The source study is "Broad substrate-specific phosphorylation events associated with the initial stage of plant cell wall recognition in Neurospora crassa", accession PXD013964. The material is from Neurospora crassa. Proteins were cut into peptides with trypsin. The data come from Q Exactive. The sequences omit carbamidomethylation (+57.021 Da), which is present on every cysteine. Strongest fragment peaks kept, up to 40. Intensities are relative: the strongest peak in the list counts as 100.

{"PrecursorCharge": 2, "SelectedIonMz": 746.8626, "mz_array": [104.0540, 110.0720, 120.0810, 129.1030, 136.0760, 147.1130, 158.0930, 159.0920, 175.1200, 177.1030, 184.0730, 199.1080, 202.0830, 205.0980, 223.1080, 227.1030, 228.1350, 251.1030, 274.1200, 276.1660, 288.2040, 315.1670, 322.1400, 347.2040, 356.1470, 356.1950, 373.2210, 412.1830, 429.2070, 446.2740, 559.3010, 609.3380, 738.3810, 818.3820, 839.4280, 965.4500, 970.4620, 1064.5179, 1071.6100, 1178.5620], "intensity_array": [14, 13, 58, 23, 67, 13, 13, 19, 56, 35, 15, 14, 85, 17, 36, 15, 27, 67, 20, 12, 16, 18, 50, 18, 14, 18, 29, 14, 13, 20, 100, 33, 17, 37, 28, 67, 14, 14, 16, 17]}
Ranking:
* SNLNVFGSDWPTR (very strong)
Calculated monoisotopic mass: 1491.7106 Da | Precursor mass error: +0.0 ppm | Explained intensity: 58% | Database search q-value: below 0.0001 | Organism: Neurospora crassa | Residues whose order the peaks leave open: S1-N2, G7-D9
Marked peaks: F immonium at 120.0810, y1-NH3 at 158.0930, W immonium at 159.0920, y1 at 175.1200, internal-FG-CO at 177.1030, b2-H2O at 184.0730, internal-PT at 199.1080, b2 at 202.0830, internal-FG at 205.0980, internal-NL at 228.1350, y2 at 276.1660, b3 at 315.1670, y3-NH3 at 356.1950, y3 at 373.2210, b4-NH3 at 412.1830, b4 at 429.2070, y4 at 559.3010, y7 at 818.3820, y8 at 965.4500, y9 at 1064.5179, y10 at 1178.5620